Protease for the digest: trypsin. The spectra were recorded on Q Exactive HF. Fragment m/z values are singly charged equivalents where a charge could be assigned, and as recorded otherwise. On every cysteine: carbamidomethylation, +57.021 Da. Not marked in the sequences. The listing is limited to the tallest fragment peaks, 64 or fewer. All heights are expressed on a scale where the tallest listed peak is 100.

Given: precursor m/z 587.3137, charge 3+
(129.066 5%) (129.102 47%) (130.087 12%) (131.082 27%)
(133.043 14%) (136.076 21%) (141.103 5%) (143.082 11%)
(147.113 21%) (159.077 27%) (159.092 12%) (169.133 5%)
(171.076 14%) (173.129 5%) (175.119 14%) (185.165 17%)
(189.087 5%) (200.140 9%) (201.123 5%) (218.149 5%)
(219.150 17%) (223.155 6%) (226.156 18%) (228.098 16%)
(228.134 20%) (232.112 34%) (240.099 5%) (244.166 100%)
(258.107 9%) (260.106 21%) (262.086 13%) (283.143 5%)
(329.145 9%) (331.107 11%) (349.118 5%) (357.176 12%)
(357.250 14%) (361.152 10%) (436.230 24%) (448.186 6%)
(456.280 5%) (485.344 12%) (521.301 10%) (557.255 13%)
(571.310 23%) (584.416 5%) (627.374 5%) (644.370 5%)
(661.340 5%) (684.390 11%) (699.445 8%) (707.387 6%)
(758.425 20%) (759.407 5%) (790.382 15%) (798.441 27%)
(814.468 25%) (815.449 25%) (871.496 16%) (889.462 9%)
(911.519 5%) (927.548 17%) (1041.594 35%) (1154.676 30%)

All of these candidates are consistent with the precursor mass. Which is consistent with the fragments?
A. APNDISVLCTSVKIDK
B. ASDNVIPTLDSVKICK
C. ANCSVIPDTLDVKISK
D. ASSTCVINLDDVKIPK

(D)
Matched b and y ions by option: 2 for A, 2 for B, 1 for C and 14 for D.

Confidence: 0.99
Peak identities:
- y1, 147.11
- y2, 244.17
- y3, 357.25
- y4, 485.34
- y5, 584.42
- y6, 699.45
- y7, 814.47
- y8, 927.55
- y9, 1041.59
- y9 2+, 521.30
- y10, 1154.68
- y11 2+, 627.37
- y12 2+, 707.39
- b2, 159.08
- y1-H2O, 129.10
- y1-NH3, 130.09
- y2-H2O, 226.16
- b3-H2O, 228.10
- b4-H2O, 329.15
- a2, 131.08
- internal STC-H2O, 331.11
- internal STC, 349.12
- internal TCV, 361.15
- internal STCV, 448.19
- internal DVKI, 456.28
- immonium C(cam), 133.04